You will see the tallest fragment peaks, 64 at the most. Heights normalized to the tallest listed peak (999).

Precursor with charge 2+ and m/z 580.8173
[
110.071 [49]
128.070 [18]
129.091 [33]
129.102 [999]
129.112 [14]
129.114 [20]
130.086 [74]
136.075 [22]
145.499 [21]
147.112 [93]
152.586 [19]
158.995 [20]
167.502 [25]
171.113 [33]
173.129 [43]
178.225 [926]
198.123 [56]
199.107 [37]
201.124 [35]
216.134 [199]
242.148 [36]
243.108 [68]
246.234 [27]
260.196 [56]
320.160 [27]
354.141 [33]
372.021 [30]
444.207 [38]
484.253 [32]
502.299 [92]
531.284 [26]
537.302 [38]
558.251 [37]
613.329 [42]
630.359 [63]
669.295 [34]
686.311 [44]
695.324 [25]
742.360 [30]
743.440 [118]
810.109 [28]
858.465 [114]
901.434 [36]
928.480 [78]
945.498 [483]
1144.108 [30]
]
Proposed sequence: SKSDLQNQLK (confidence 0.99)
Formula: C48H85N15O18 | Intensity explained: 60% | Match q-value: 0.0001 | Observed mass: 1159.620 Da | Order not fixed by the main ion series: N7-Q8
Annotation:
129.102 y1-H2O
130.086 y1-NH3
147.112 y1
198.123 b2-H2O
199.107 b2-NH3
216.134 b2
260.196 y2
444.207 int(SDLQ)
484.253 int(LQNQ)
502.299 y4
537.302 y9++
613.329 y5-NH3
630.359 y5
743.440 y6
858.465 y7
901.434 b8
928.480 y8-NH3
945.498 y8

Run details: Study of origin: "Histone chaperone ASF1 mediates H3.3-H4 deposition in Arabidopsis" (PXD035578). The origin of the sample is Arabidopsis thaliana. Co-immunoprecipitation of epitope-tagged ASF1 from young inflorescences; urea digestion with Lys-C and trypsin; C18 desalting; 140 min nano-LC gradient on an in-house ReproSil C18 column; Orbitrap Fusion/Lumos MS/MS. Digestion enzyme: trypsin. For these spectra the fragmentation method was HCD.